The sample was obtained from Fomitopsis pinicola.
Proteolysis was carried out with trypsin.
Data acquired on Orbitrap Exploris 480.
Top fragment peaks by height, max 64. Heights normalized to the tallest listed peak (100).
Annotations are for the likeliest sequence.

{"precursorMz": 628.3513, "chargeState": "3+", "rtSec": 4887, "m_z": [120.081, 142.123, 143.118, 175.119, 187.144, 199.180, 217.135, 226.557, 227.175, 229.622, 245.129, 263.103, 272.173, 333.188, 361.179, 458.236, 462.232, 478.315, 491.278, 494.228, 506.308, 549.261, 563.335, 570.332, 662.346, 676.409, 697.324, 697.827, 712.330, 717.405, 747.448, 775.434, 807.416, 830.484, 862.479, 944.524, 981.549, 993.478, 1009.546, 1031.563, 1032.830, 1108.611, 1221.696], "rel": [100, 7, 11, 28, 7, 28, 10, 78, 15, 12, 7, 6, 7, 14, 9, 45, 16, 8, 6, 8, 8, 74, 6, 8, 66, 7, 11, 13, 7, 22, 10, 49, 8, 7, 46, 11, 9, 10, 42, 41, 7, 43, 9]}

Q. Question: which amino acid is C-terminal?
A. Arginine (R).

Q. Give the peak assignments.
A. 175.119 y1 +R; 333.188 y3 +GT; 462.232 y4 +E; 549.261 y5 +S; 662.346 y6 +I; 775.434 y7 +L; 506.308 b5; 563.335 b6 +G; 676.409 b7 +L; 747.448 b8 +A; 862.479 b9 +D; 1009.546 b10 +F; 1108.611 b11 +V; 1221.696 b12 +L; 143.118 a2; 478.315 a5; 981.549 a10; 199.180 internal LI-CO; 227.175 internal LI; 263.103 internal DF; 120.081 Imm-F

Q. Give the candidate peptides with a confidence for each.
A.
  AVVVHGLADFVLISEGTR [99%]

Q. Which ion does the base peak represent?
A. m/z 120.081 is Imm-F: the immonium ion of phenylalanine.